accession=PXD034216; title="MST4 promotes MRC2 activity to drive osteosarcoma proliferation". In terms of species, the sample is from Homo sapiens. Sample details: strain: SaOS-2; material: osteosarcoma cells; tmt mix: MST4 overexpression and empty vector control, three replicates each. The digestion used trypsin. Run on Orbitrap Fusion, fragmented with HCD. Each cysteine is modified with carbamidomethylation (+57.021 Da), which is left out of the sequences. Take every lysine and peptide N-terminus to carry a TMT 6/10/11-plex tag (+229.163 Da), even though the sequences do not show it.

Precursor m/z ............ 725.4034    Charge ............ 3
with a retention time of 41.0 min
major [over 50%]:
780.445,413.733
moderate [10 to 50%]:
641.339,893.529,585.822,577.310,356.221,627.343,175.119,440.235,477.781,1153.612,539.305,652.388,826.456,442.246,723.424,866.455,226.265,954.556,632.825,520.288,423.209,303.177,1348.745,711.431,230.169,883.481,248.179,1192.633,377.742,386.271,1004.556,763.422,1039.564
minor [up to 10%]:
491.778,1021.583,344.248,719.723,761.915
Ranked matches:
1) RPLDDGVGNQLGALVHQR - 99%
PTMs: only the fixed ones | Molecular formula: C90[13C]4H157N30[15N]O28 | Monoisotopic mass: 2173.1919 Da | Intensity explained: 81% | Bonds covered: 15 of 17 | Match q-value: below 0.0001 | From protein: Far upstream element-binding protein 3 (FUBP3, Q96I24)
What each peak is: 175.119: y(1), 303.177: y(2), 440.235: y(3), 539.305: y(4), 652.388: y(5), 723.424: y(6), 780.445: y(7), 893.529: y(8), 1021.583: y(9), 1348.745: y(13), 386.271: b(1), 711.431: b(4), 356.221: b(4)²⁺, 826.456: b(5), 413.733: b(5)²⁺, 883.481: b(6), 442.246: b(6)²⁺, 491.778: b(7)²⁺, 1039.564: b(8), 520.288: b(8)²⁺, 1153.612: b(9), 577.310: b(9)²⁺, 641.339: b(10)²⁺, 761.915: b(13)²⁺, 423.209: y(3)-NH3, 763.422: y(7)-NH3, 1004.556: y(9)-NH3, 866.455: b(6)-NH3, 632.825: b(10)-NH3²⁺, 719.723: precursor-NH3³⁺, 230.169: cleaved tag